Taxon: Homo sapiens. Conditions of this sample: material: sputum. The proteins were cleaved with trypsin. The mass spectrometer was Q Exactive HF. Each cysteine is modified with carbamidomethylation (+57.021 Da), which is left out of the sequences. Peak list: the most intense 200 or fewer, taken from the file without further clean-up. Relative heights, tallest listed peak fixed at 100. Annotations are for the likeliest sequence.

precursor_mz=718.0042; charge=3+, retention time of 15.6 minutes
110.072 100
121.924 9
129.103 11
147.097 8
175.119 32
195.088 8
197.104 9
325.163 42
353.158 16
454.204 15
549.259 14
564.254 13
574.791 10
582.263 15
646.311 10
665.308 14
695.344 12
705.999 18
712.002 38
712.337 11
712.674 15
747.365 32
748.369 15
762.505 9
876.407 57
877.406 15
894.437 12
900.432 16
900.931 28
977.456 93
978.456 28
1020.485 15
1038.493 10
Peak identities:
175.119: y1 +R
646.311: y5
747.365: y6 +T
876.407: y7 +E
977.456: y8 +T
665.308: y12^2+
900.432: y16^2+
353.158: b4
454.204: b5 +T
582.263: b6 +Q
695.344: b7 +I
894.437: b9 +QA
1038.493: b11 +GS
564.254: b6-H2O
1020.485: b11-H2O
325.163: a4
712.002: prec-H2O^3+
195.088: internal GH
110.072: H immonium
712.337: prec-H2O^3+ iso1
712.674: prec-H2O^3+ iso2
748.369: y6 iso1
877.406: y7 iso1
900.931: y16^2+ iso1
978.456: y8 iso1
Proposed peptide: TGGHTQIQAGSHTETVEQDR, high
Mods: none
Molecular formula: C86H138N30O35
Precursor error: -1.5 ppm
Explained intensity: 88%
Cleavages seen: 12 of 19
Protein: Cornulin (CRNN, Q9UBG3)
Position in protein: 343-362
Organism: Homo sapiens
Observed mass: 2150.991 Da
Residues the ladder does not order: T1-H4, G10-S11, V16-D19